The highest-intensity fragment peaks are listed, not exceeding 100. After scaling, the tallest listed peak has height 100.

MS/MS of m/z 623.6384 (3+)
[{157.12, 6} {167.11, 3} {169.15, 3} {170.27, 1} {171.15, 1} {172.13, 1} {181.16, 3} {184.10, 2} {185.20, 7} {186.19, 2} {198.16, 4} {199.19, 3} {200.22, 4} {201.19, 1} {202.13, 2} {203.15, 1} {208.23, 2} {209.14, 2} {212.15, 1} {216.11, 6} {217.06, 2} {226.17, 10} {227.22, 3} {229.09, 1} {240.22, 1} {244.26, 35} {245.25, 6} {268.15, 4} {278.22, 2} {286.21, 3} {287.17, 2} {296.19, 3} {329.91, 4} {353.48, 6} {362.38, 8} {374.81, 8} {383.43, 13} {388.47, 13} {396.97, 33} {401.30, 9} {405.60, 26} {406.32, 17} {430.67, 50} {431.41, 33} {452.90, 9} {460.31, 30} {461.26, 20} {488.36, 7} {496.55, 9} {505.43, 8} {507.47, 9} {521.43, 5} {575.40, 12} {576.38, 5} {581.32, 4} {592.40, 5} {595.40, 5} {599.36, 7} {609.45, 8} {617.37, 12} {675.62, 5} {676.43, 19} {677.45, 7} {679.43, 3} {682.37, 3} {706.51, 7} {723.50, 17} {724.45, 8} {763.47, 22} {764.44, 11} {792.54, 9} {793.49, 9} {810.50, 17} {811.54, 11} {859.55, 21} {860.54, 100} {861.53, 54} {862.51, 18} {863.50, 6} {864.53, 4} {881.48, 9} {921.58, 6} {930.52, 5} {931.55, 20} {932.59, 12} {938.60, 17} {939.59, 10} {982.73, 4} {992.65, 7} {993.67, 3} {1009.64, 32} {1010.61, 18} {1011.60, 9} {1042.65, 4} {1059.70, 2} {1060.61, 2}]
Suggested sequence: KPPTANNSQAPSTN[Deamidated]SEPK [95%]
PTMs: deamidation on N14
Formula: C77H125N23O31
Error: +1.2 ppm
Backbone bonds with an ion: 10 of 17
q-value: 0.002
Order not shown by the fragments: K1-N6, S15-E16, P17-K18
Assigned peaks: b2-H2O 208.23, b2 or y2-H2O 226.17, y2 244.26, b7²⁺ 362.38, y8²⁺ 430.67, y4 460.31, b10-H2O²⁺ 496.55, b10²⁺ 505.43, y5 575.40, y5 13C 576.38, b6-NH3 592.40, b6 609.45, y6 676.43, y6 13C 677.45, b7-NH3 706.51, b7 723.50, b7 13C 724.45, y7 763.47, y7 13C 764.44, b8-H2O 792.54, b8-NH3 793.49, b8 810.50, b8 13C 811.54, y8 860.54, y8 13C 861.53, b9-NH3 921.58, y9 931.55, y9 13C 932.59, b9 938.60, b9 13C 939.59, b10 1009.64, b10 13C 1010.61, y10 1059.70, y10 13C 1060.61

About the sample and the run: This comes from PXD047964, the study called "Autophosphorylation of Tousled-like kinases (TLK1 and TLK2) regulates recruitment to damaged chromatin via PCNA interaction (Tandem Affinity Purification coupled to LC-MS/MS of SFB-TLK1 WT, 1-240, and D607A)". Material from Homo sapiens was analysed. Sample details: strain: HEK293T; material: cells; treatment: tandem affinity purification with SFB-TLK1 bait; extract: streptavidin and S-protein affinity purified complexes. Digest: trypsin. What were the spectra measured on? Orbitrap Fusion Lumos. Fragment masses are of low resolution, good to about 0.5 m/z.